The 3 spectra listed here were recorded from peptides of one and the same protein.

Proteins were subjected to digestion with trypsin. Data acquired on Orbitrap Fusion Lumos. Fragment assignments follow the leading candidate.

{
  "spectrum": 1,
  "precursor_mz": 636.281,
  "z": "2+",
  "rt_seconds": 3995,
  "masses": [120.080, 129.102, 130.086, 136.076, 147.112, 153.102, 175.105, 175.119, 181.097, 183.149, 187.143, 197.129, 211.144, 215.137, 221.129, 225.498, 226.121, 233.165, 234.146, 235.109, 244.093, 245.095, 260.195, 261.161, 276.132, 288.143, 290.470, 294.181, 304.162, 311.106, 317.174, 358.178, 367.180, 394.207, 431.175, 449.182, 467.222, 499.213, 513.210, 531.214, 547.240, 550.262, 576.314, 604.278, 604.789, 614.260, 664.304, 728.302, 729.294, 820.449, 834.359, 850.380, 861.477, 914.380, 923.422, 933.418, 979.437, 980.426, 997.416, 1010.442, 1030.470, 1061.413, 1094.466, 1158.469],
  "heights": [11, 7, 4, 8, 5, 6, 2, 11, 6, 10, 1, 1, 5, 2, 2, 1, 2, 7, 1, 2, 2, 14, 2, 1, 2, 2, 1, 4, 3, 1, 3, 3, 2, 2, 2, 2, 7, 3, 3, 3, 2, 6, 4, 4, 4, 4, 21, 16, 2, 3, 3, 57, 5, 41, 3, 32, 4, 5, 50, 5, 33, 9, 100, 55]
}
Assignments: 136.076 -> immonium Y; 175.119 -> y1; 183.149 -> a2; 211.144 -> b2; 294.181 -> b3-CH4SO; 304.162 -> y2; 358.178 -> b3; 431.175 -> internal PM[Oxidation]W; 449.182 -> y6-NH3 2+; 467.222 -> y3; 499.213 -> y7-CH4SO 2+; 531.214 -> y7 2+; 550.262 -> y4-CH4SO; 604.278 -> precursor-CH4SO 2+; 614.260 -> y4; 664.304 -> y5-CH4SO; 728.302 -> y5; 850.380 -> y6-CH4SO; 914.380 -> y6; 997.416 -> y7-CH4SO; 1061.413 -> y7; 1094.466 -> y8-CH4SO; 1158.469 -> y8
Interpretation: LPM[Oxidation]WNM[Oxidation]YER
How sure: almost certain
Other candidates: -

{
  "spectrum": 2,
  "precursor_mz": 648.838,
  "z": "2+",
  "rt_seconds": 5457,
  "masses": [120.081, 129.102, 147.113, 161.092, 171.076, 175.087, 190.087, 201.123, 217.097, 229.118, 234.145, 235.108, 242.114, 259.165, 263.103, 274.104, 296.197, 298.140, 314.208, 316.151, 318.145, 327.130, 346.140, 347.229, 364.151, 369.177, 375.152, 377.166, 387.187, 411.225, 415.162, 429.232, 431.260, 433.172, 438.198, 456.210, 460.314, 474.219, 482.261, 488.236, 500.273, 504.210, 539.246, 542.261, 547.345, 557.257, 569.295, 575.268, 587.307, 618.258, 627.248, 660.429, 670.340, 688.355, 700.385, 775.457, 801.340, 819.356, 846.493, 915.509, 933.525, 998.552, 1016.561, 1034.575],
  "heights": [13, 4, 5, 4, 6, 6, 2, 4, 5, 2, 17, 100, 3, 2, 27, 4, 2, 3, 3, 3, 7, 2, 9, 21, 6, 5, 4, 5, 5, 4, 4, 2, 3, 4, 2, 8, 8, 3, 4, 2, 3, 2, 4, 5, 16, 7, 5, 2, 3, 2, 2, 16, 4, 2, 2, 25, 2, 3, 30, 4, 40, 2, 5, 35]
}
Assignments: 120.081 -> immonium F; 129.102 -> y1-H2O; 147.113 -> y1; 201.123 -> internal LS; 229.118 -> internal DL; 234.145 -> y2; 235.108 -> a2; 263.103 -> b2; 274.104 -> internal SAD; 296.197 -> internal LSI-H2O; 298.140 -> internal DLS-H2O; 314.208 -> internal LSI; 316.151 -> internal DLS; 346.140 -> b3-H2O; 347.229 -> y3; 364.151 -> b3; 375.152 -> internal TSAD; 387.187 -> internal SADL; 429.232 -> internal DLSI; 433.172 -> b4-H2O; 460.314 -> y4; 504.210 -> b5-H2O; 547.345 -> y5; 660.429 -> y6; 775.457 -> y7; 819.356 -> b8-H2O; 846.493 -> y8; 915.509 -> y9-H2O; 933.525 -> y9; 1016.561 -> y10-H2O; 1034.575 -> y10
Interpretation: DFTSADLSILSK
How sure: almost certain
Other candidates: -

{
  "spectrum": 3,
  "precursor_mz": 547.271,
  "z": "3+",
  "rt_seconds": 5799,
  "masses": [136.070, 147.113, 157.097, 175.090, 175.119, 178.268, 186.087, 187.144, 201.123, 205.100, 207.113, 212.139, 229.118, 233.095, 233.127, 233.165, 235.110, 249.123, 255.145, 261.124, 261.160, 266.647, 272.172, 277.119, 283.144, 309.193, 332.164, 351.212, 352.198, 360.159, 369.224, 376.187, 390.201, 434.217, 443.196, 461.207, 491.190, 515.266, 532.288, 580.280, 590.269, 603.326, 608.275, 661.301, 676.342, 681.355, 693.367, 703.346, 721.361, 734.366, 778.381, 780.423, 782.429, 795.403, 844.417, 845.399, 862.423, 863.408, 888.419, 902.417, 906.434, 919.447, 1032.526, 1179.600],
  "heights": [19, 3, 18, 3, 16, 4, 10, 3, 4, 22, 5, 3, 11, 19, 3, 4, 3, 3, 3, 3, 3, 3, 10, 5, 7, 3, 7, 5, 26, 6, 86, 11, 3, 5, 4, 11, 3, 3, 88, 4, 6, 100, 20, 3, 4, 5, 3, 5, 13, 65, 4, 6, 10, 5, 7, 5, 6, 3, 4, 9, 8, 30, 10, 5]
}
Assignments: 175.119 -> y1; 186.087 -> internal GQ; 201.123 -> internal VE-CO; 205.100 -> a2; 207.113 -> internal AY-CO; 229.118 -> internal VE; 233.095 -> b2; 233.127 -> internal YP-CO; 233.165 -> internal FL-CO; 235.110 -> internal AY; 249.123 -> internal EF-CO; 255.145 -> y2-NH3; 261.124 -> internal YP; 261.160 -> internal FL; 266.647 -> y4 2+; 272.172 -> y2; 277.119 -> internal EF; 332.164 -> b3; 351.212 -> y3-H2O; 352.198 -> y3-NH3; 360.159 -> internal MVE; 369.224 -> y3; 376.187 -> internal VEF; 390.201 -> internal EFL; 443.196 -> b4-H2O; 461.207 -> b4; 515.266 -> y4-NH3; 532.288 -> y4; 580.280 -> a5; 590.269 -> b5-H2O; 603.326 -> y5; 608.275 -> b5; 693.367 -> a6; 703.346 -> b6-H2O; 721.361 -> b6; 734.366 -> y6; 778.381 -> b7; 845.399 -> y7-NH3; 862.423 -> y7; 902.417 -> y8-NH3; 906.434 -> b8; 919.447 -> y8; 1032.526 -> y9; 1179.600 -> y10
Interpretation: TMVEFLGQMAYPPR
How sure: almost certain
Other candidates: -

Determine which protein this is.
Cytosol aminopeptidase (g.22067, A0A1B6F8M8, Cuerna arida).

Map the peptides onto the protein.
LPMWNMYER (452-460), DFTSADLSILSK (464-475), TMVEFLGQMAYPPR (527-540).

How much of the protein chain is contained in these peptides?
Coverage by residue: 35 of 554 (6%).